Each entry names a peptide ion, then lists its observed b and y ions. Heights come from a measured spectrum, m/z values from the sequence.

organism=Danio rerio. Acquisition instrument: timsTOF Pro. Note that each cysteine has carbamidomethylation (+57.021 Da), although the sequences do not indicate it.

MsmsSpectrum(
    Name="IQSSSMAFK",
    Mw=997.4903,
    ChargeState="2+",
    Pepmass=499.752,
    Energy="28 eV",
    peaks=[(242.1499,0.113,"b2+"),(294.1812,0.170,"y2+"),(329.1819,0.055,"b3+"),(365.2183,0.234,"y3+"),(416.2140,0.078,"b4+"),(496.2588,0.129,"y4+"),(583.2908,0.129,"y5+"),(670.3229,0.271,"y6+"),(757.3549,1.000,"y7+"),(852.3920,0.053,"b8+"),(885.4135,0.186,"y8+")]
)

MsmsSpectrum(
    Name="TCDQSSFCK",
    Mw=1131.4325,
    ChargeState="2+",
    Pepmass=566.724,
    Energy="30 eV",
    peaks=[(307.1435,0.349,"y2+"),(377.1125,0.143,"b3+"),(454.2119,0.952,"y3+"),(505.1711,0.714,"b4+"),(541.2439,0.413,"y4+"),(592.2031,0.540,"b5+"),(628.2759,1.000,"y5+"),(756.3345,0.746,"y6+"),(826.3036,0.365,"b7+"),(871.3615,0.143,"y7+"),(1031.3921,0.428,"y8+")]
)

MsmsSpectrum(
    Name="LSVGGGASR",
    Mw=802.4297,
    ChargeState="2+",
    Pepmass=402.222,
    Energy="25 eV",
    peaks=[(201.1234,0.028,"b2+"),(262.1510,0.035,"y2+"),(333.1881,0.037,"y3+"),(357.2133,0.050,"b4+"),(390.2096,0.042,"y4+"),(447.2310,0.180,"y5+"),(504.2525,1.000,"y6+"),(542.2933,0.014,"b7+"),(603.3209,0.385,"y7+"),(690.3529,0.391,"y8+")]
)

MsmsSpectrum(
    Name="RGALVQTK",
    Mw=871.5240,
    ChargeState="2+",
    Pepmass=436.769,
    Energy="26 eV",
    peaks=[(248.1605,0.130,"y2+"),(285.1670,0.040,"b3+"),(376.2191,0.110,"y3+"),(398.2510,0.894,"b4+"),(475.2875,0.083,"y4+"),(497.3195,1.000,"b5+"),(588.3715,0.031,"y5+"),(625.3781,0.716,"b6+"),(659.4086,0.066,"y6+"),(716.4301,0.043,"y7+"),(726.4257,0.086,"b7+")]
)

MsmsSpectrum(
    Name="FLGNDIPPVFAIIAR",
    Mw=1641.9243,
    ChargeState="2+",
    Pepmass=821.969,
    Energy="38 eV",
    peaks=[(246.1561,0.008,"y2+"),(261.1598,0.053,"b2+"),(318.1812,0.025,"b3+"),(359.2401,0.019,"y3+"),(432.2242,0.016,"b4+"),(472.3242,0.007,"y4+"),(543.3613,0.009,"y5+"),(547.2511,0.083,"b5+"),(660.3351,0.122,"b6+"),(690.4297,0.026,"y6+"),(757.3879,0.002,"b7+"),(789.4981,0.005,"y7+"),(854.4407,0.009,"b8+"),(886.5509,0.078,"y8+"),(953.5091,0.001,"b9+"),(983.6036,1.000,"y9+"),(1096.6877,0.051,"y10+"),(1100.5775,0.003,"b10+"),(1171.6146,0.001,"b11+"),(1211.7147,0.009,"y11+"),(1284.6987,0.006,"b12+"),(1325.7576,0.003,"y12+"),(1382.7791,0.005,"y13+"),(1397.7827,0.005,"b13+")]
)

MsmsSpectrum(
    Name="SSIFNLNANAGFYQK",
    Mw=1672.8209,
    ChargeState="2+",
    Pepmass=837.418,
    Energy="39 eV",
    peaks=[(275.1714,0.533,"y2+"),(288.1554,0.500,"b3+"),(435.2238,0.359,"b4+"),(438.2347,0.576,"y3+"),(549.2667,1.000,"b5+"),(585.3031,0.120,"y4+"),(642.3246,0.663,"y5+"),(662.3508,0.098,"b6+"),(713.3617,0.609,"y6+"),(776.3937,0.337,"b7+"),(827.4046,0.750,"y7+"),(847.4308,0.293,"b8+"),(898.4418,0.228,"y8+"),(961.4738,0.109,"b9+"),(1012.4847,0.804,"y9+"),(1032.5109,0.130,"b10+"),(1125.5687,0.109,"y10+"),(1239.6117,0.109,"y11+")]
)

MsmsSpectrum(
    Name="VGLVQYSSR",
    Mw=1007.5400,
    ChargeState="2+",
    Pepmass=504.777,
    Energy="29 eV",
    peaks=[(262.1510,0.075,"y2+"),(270.1812,0.167,"b3+"),(349.1830,0.246,"y3+"),(369.2496,0.072,"b4+"),(497.3082,0.033,"b5+"),(512.2463,0.856,"y4+"),(640.3049,1.000,"y5+"),(739.3734,0.581,"y6+"),(852.4574,0.151,"y7+"),(909.4789,0.351,"y8+")]
)

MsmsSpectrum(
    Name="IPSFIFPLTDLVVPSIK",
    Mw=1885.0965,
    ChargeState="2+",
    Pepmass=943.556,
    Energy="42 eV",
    peaks=[(298.1761,0.157,"b3+"),(347.2289,0.129,"y3+"),(444.2816,0.571,"y4+"),(445.2445,0.314,"b4+"),(543.3501,0.171,"y5+"),(558.3286,0.457,"b5+"),(642.4185,0.157,"y6+"),(705.3970,1.000,"b6+"),(755.5026,0.271,"y7+"),(802.4498,0.343,"b7+"),(870.5295,0.300,"y8+"),(915.5339,0.129,"b8+"),(971.5771,0.386,"y9+"),(1181.7140,0.143,"y11+"),(1244.6925,0.428,"b11+"),(1328.7825,0.129,"y12+")]
)

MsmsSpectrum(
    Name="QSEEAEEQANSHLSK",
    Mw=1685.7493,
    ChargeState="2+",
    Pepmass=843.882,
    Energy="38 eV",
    peaks=[(234.1448,0.400,"y2+"),(345.1405,0.717,"b3+"),(347.2289,0.867,"y3+"),(474.1831,0.700,"b4+"),(484.2878,0.767,"y4+"),(545.2202,0.567,"b5+"),(571.3198,0.717,"y5+"),(674.2628,0.967,"b6+"),(685.3628,0.650,"y6+"),(756.3999,0.833,"y7+"),(803.3054,0.367,"b7+"),(884.4584,1.000,"y8+"),(931.3640,0.583,"b8+"),(1002.4011,0.417,"b9+"),(1013.5010,0.567,"y9+"),(1142.5437,0.483,"y10+"),(1213.5808,0.317,"y11+"),(1340.5349,0.733,"b12+"),(1342.6233,0.300,"y12+")]
)

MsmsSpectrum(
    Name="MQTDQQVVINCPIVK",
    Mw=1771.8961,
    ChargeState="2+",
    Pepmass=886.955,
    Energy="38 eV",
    peaks=[(246.1812,0.461,"y2+"),(260.1064,0.477,"b2+"),(359.2653,0.180,"y3+"),(361.1540,0.211,"b3+"),(456.3181,1.000,"y4+"),(476.1810,0.297,"b4+"),(604.2396,0.656,"b5+"),(616.3487,0.938,"y5+"),(730.3916,0.414,"y6+"),(732.2981,0.602,"b6+"),(831.3665,0.344,"b7+"),(843.4757,0.672,"y7+"),(930.4349,0.328,"b8+"),(942.5441,0.484,"y8+"),(1041.6125,0.320,"y9+"),(1043.5190,0.164,"b9+"),(1157.5619,0.242,"b10+"),(1169.6711,0.195,"y10+"),(1297.7296,0.180,"y11+"),(1317.5925,0.180,"b11+")]
)

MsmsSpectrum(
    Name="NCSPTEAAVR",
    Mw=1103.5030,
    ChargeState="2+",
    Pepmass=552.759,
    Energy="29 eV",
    peaks=[(274.1874,0.374,"y2+"),(275.0808,0.897,"b2+"),(345.2245,0.196,"y3+"),(362.1129,0.430,"b3+"),(416.2616,0.234,"y4+"),(459.1656,0.346,"b4+"),(545.3042,0.514,"y5+"),(646.3519,0.262,"y6+"),(743.4046,1.000,"y7+"),(830.4366,0.925,"y8+"),(990.4673,0.365,"y9+")]
)

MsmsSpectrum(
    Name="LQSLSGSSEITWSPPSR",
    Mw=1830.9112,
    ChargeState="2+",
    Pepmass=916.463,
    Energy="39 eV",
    peaks=[(242.1499,0.191,"b2+"),(329.1819,0.223,"b3+"),(359.2037,0.122,"y3+"),(442.2660,0.110,"b4+"),(456.2565,1.000,"y4+"),(529.2980,0.070,"b5+"),(543.2885,0.380,"y5+"),(586.3195,0.128,"b6+"),(673.3515,0.070,"b7+"),(729.3679,0.194,"y6+"),(760.3835,0.058,"b8+"),(830.4155,0.136,"y7+"),(889.4261,0.090,"b9+"),(943.4996,0.122,"y8+"),(1002.5102,0.029,"b10+"),(1072.5422,0.055,"y9+"),(1103.5579,0.026,"b11+"),(1159.5742,0.165,"y10+"),(1246.6062,0.032,"y11+"),(1289.6372,0.026,"b12+"),(1303.6277,0.081,"y12+"),(1376.6692,0.026,"b13+"),(1390.6598,0.070,"y13+")]
)